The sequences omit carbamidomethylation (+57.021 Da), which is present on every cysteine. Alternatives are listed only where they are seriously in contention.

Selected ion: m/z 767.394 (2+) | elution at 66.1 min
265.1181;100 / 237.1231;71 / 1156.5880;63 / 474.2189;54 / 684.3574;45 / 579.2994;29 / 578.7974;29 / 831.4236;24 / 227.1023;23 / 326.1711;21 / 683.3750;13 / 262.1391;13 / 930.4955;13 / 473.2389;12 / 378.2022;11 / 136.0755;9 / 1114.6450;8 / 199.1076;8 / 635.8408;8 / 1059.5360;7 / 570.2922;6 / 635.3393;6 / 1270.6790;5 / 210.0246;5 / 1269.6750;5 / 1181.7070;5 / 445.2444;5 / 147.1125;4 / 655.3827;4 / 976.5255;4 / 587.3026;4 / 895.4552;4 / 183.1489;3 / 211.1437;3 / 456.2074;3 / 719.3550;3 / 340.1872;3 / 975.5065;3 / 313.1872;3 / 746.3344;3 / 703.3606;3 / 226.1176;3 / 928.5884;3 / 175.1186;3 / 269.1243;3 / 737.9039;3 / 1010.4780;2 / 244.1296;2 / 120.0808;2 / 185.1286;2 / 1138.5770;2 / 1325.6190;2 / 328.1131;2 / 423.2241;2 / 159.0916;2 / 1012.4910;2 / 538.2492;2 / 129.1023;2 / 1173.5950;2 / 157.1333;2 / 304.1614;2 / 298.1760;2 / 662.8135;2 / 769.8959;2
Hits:
1. TYLPEVFPIPDDK, firm, 99%
PTMs: none; Calculated monoisotopic mass: 1532.7763 Da; Share of listed intensity explained: 88%; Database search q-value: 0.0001
Fragment matches:
- immonium F, 120.08
- y(1)-H2O+, 129.10
- immonium Y, 136.08
- y(1)+, 147.11
- LP-CO internal, 183.15
- PE-CO internal, 199.11
- LP internal, 211.14
- PE internal, 227.10
- a(2)+, 237.12
- y(2)-H2O+, 244.13
- y(2)+, 262.14
- b(2)+, 265.12
- PEV internal, 326.17
- PDD internal, 328.11
- LPE internal, 340.19
- b(3)+, 378.20
- PIPD internal, 423.22
- y(4)-H2O+, 456.21
- PEVF internal, 473.24
- y(4)+, 474.22
- PIPDD internal, 538.25
- PEVFP internal, 570.29
- y(10)++, 578.80
- y(10)++ 13C, 579.30
- y(5)+, 587.30
- y(11)++, 635.34
- y(11)++ 13C, 635.84
- PEVFPI internal, 683.38
- y(6)+, 684.36
- b(6)+, 703.36
- y(7)+, 831.42
- y(8)+, 930.50
- y(9)+, 1059.54
- y(10)-H2O+, 1138.58
- y(10)+, 1156.59
- y(11)+, 1269.68
- y(11)+ 13C, 1270.68

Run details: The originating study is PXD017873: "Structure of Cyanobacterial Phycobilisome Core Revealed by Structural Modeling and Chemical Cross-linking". Source species: Synechocystis sp. PCC 6803 substr. GT-S. Conditions of this sample: treatment: BS3 chemical cross-linking. Peptides were produced with trypsin as the protease. Acquired on Q Exactive HF.